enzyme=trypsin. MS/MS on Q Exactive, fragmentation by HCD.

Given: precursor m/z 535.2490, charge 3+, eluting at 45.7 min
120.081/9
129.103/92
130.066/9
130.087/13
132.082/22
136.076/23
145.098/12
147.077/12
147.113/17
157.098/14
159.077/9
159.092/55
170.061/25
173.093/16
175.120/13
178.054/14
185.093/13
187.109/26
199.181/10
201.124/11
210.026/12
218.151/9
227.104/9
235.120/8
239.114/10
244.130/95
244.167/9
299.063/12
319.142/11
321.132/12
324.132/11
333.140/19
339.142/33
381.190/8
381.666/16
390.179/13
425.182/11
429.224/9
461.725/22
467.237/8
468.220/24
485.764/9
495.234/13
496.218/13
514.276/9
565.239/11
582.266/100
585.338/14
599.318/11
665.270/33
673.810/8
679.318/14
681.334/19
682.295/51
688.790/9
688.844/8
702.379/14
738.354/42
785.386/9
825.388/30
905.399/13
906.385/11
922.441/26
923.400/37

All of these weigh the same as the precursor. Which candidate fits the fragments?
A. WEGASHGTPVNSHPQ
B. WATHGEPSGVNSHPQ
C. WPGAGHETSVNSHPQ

Answer B: WATHGEPSGVNSHPQ. Matching b and y ions: 7 for A, 14 for B and 7 for C.

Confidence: confident
Labelled peaks: 147.077 [y1] | 244.130 [y2] | 381.190 [y3] | 468.220 [y4] | 582.266 [y5] | 681.334 [y6] | 738.354 [y7] | 825.388 [y8] | 922.441 [y9] | 461.725 [y9²⁺] | 673.810 [y13²⁺] | 682.295 [b6] | 390.179 [b7²⁺] | 923.400 [b9] | 227.104 [y2-NH3] | 565.239 [y5-NH3] | 905.399 [b9-H2O] | 129.103 [GV-CO internal] | 145.098 [AT-CO internal] | 157.098 [GV internal] | 173.093 [AT internal] | 185.093 [PS internal] | 235.120 [HP internal] | 239.114 [TH internal] | 321.132 [NSH-H2O internal] | 324.132 [HGE internal] | 339.142 [NSH internal] | 425.182 [THGE internal] | 159.092 [Imm-W]